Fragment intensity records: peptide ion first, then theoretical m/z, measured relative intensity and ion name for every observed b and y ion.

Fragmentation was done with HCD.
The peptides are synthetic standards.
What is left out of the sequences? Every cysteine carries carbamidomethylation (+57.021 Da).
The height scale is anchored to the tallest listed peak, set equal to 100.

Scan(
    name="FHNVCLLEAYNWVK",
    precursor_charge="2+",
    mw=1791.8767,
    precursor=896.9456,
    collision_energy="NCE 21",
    productMz=np.array([147.113, 246.181, 285.135, 399.178, 432.261, 498.246, 542.766, 546.303, 624.298, 658.277, 681.319, 709.367, 754.882, 771.361, 774.359, 780.404, 823.411, 823.893, 884.445, 909.446, 1013.487, 1022.531, 1084.524, 1135.615, 1247.588, 1295.645, 1361.631, 1394.714, 1508.757, 1547.710, 1646.778]),
    I=np.array([10.0, 9.0, 100.0, 29.0, 6.0, 49.0, 2.0, 15.0, 1.0, 13.0, 3.0, 14.0, 2.0, 18.0, 11.0, 20.0, 29.0, 28.0, 26.0, 29.0, 18.0, 21.0, 12.0, 14.0, 9.0, 43.0, 7.0, 21.0, 68.0, 6.0, 7.0]),
    ion=["y1", "y2", "b2", "b3", "y3", "b4", "b9++", "y4", "b10++", "b5", "b11++", "y5", "y12++", "b6", "b12++", "y6", "y13++", "b13++", "b7", "y7", "b8", "y8", "b9", "y9", "b10", "y10", "b11", "y11", "y12", "b12", "b13"]
)

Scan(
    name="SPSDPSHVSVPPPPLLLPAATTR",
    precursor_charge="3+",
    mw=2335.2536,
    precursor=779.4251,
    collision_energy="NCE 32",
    productMz=np.array([175.119, 185.092, 308.674, 354.651, 387.151, 404.185, 447.701, 448.251, 484.204, 497.235, 519.289, 526.827, 545.762, 575.353, 594.288, 616.341, 623.880, 642.815, 672.406, 691.341, 708.295, 729.425, 747.883, 807.363, 842.509, 894.395, 955.594, 993.464, 1052.646, 1090.516, 1149.699, 1187.569, 1246.752, 1343.805]),
    I=np.array([9.0, 9.0, 10.0, 3.0, 6.0, 4.0, 3.0, 5.0, 3.0, 5.0, 6.0, 7.0, 21.0, 89.0, 9.0, 100.0, 48.0, 14.0, 82.0, 4.0, 6.0, 28.0, 4.0, 16.0, 27.0, 11.0, 8.0, 65.0, 79.0, 9.0, 72.0, 5.0, 24.0, 7.0]),
    ion=["y1", "b2", "y6++", "b7++", "b4", "b8++", "b9++", "y4", "b5", "b10++", "y5", "y10++", "b11++", "y11++", "b12++", "y6", "y12++", "b13++", "y13++", "b14++", "b7", "y7", "b15++", "b8", "y8", "b9", "y9", "b10", "y10", "b11", "y11", "b12", "y12", "y13"]
)

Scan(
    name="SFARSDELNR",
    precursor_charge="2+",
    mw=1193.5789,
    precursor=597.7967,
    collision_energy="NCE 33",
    productMz=np.array([175.119, 235.108, 289.162, 306.145, 397.177, 402.246, 445.228, 453.719, 462.246, 480.746, 510.741, 531.289, 549.278, 554.281, 646.315, 664.305, 733.348, 793.348, 889.449, 906.432, 1020.474]),
    I=np.array([69.0, 45.0, 11.0, 10.0, 4.0, 43.0, 11.0, 2.0, 15.0, 11.0, 4.0, 88.0, 3.0, 4.0, 17.0, 100.0, 61.0, 69.0, 3.0, 32.0, 45.0]),
    ion=["y1", "b2", "y2", "b3", "b7++", "y3", "y7++", "b8++", "b4", "y8++", "b9++", "y4", "b5", "y9++", "y5", "b6", "y6", "b7", "y7", "b8", "b9"]
)

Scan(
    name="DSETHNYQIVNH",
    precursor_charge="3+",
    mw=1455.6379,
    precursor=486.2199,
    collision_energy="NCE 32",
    productMz=np.array([156.077, 185.098, 203.066, 241.640, 270.120, 342.633, 369.188, 424.164, 482.272, 512.752, 563.275, 570.215, 627.797, 671.313, 684.258, 773.394, 847.322, 887.437, 975.380]),
    I=np.array([100.0, 2.0, 25.0, 3.0, 67.0, 1.0, 48.0, 4.0, 44.0, 13.0, 11.0, 6.0, 6.0, 4.0, 13.0, 4.0, 10.0, 10.0, 5.0]),
    ion=["y1", "y3++", "b2", "y4++", "y2", "b6++", "y3", "b7++", "y4", "y8++", "y9++", "b5", "y10++", "y11++", "b6", "y6", "b7", "y7", "b8"]
)

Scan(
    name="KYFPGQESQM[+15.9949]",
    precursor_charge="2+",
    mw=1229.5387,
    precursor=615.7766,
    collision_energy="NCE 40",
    productMz=np.array([166.053, 292.166, 294.112, 297.158, 381.144, 439.234, 536.287, 593.308, 721.367, 792.319, 850.409, 937.441]),
    I=np.array([100.0, 16.0, 10.0, 2.0, 7.0, 41.0, 2.0, 5.0, 8.0, 13.0, 7.0, 3.0]),
    ion=["y1", "b2", "y2", "b5++", "y3", "b3", "b4", "b5", "b6", "y7", "b7", "b8"]
)